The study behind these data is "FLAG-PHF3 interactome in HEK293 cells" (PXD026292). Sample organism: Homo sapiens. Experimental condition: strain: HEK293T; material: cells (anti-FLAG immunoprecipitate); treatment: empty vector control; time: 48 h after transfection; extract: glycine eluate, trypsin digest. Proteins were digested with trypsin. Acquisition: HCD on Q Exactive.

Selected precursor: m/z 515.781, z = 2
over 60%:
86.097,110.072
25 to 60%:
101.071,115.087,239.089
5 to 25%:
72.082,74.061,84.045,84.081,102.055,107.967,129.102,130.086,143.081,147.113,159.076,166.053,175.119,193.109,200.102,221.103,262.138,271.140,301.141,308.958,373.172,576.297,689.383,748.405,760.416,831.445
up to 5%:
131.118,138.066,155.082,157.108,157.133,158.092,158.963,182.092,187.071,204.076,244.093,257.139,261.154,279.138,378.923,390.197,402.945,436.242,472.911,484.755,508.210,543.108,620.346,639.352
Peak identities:
147.113  y1 +K
262.138  y2 +D
390.197  y3 +Q
576.297  y5 +SV
689.383  y6 +L
760.416  y7 +A
143.081  b2 +AA
271.140  b3 +Q
129.102  y1-H2O
130.086  y1-NH3
373.172  y3-NH3
115.087  a2
72.082  imm(V)
84.045  imm(Q-NH3)
84.081  imm(K-NH3)
86.097  imm(L/I)
101.071  imm(Q)
Candidate: AAQALSVQDK (confidence 99%)
Formula: C43H75N13O16; Share of listed intensity explained: 44%; Backbone bonds with an ion: 7 of 9; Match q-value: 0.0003; Protein's organism: Homo sapiens; Precursor neutral mass: 1029.547 Da; Residues whose order the peaks leave open: S6-V7